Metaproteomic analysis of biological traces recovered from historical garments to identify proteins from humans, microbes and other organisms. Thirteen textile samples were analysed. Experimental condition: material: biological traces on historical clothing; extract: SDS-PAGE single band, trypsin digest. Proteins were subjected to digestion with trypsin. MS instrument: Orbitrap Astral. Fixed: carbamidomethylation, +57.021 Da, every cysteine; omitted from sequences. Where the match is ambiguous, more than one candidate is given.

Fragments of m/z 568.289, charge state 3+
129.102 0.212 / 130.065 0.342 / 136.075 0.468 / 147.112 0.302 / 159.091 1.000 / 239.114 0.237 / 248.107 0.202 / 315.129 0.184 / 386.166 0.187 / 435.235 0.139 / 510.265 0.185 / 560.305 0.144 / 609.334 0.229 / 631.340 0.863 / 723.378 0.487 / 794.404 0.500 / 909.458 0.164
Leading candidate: THTLGVNWYANEAVK
Match confidence: secure
Other contenders: none found
PTMs: none | Molecular formula: C77H115N21O23 | Observed mass: 1701.845 Da | Order not shown by the fragments: T1-H2, T3-G5, N11-V14
Fragment ions: 129.10: y1-H2O+, 136.08: imm(Y), 147.11: y1+, 159.09: imm(W), 239.11: b2+, 315.13: internal ANE, 386.17: internal ANEA, 435.24: b4-H2O+, 510.27: b5+, 560.31: y5+, 609.33: b6+, 631.34: y6+, 723.38: b7+, 794.40: y7+, 909.46: b8+